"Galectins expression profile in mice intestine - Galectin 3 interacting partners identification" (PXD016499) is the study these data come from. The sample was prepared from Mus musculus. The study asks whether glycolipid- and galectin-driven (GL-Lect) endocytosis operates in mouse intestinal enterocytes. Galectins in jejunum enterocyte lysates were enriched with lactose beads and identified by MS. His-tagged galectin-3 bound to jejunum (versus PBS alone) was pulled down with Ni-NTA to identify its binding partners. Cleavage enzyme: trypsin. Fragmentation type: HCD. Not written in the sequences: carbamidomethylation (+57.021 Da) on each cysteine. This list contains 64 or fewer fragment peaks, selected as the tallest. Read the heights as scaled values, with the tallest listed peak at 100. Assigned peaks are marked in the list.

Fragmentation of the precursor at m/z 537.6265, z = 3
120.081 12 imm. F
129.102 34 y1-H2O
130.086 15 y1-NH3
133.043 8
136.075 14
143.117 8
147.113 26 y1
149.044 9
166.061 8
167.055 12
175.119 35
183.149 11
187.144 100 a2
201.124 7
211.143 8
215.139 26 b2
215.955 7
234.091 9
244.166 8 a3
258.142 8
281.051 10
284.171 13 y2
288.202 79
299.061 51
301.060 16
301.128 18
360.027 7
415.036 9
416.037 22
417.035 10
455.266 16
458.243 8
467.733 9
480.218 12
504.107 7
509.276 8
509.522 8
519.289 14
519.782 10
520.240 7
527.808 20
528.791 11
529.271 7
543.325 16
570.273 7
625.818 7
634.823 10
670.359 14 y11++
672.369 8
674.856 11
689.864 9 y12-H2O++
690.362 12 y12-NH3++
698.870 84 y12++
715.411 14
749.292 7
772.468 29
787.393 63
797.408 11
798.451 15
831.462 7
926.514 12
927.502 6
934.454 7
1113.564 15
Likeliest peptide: TLGPVRPTTEQFHK, high
Backbone bonds with an ion: 4 of 13; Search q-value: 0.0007; Protein: NPC1-like intracellular cholesterol transporter 1 (Npc1l1, Q6T3U4); Position in protein: 998-1011; Species: Mus musculus; Precursor neutral mass: 1609.858 Da; Residues the ladder does not order: T1-L2, P4-F12